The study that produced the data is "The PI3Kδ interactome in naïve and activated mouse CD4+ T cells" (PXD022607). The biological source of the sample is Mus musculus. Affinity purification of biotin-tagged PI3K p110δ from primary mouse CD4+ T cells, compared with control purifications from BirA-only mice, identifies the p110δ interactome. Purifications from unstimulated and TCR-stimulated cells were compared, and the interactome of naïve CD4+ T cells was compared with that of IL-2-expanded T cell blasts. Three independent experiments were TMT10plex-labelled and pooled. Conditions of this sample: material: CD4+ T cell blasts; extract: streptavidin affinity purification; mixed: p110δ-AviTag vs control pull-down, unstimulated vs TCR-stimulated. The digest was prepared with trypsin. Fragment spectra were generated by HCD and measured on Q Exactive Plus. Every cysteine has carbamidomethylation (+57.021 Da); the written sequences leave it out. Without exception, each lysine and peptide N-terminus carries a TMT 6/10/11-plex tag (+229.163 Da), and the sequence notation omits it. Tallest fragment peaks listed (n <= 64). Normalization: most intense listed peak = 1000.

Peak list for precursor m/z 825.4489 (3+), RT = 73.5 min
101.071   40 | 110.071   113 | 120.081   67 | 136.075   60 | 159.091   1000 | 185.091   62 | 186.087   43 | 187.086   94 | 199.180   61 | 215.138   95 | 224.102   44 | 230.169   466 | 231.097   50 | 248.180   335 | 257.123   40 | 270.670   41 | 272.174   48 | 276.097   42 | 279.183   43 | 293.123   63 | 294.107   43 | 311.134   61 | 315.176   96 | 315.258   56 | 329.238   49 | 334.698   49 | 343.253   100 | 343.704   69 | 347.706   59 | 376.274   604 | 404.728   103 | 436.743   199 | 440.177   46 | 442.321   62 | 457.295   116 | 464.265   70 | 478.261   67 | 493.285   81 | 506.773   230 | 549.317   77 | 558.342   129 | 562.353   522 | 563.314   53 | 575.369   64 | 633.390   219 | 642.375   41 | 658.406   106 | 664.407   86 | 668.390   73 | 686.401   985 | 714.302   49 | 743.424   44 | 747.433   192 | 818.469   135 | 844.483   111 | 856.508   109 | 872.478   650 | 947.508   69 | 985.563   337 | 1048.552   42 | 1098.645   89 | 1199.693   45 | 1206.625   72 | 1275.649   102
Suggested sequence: INTQWLLTS[-18.0106]GTTEANAWK
Probability correct: 80%
Other contenders: INTQWLLTSGT[-18.0106]TEANAWK (prob. 5%)
The fragments leave the site open.
From protein: Streptavidin (P22629); Residues: 128-145; Taxon: Streptomyces avidinii
Annotated peaks (first sequence):
101.071,immonium Q
159.091,immonium W
186.087,int AN
215.138,int LT
230.169,tag ion
231.097,int TE
257.123,int ANA
315.258,a1
343.253,b1
376.274,y1
457.295,b2
558.342,b3
562.353,y2
633.390,y3
658.406,a4
668.390,b4-H2O
686.401,b4
747.433,y4
818.469,y5
844.483,a5
872.478,b5
947.508,y6
985.563,b6
1048.552,y7
1098.645,b7
1199.693,b8
1206.625,y9
1275.649,y10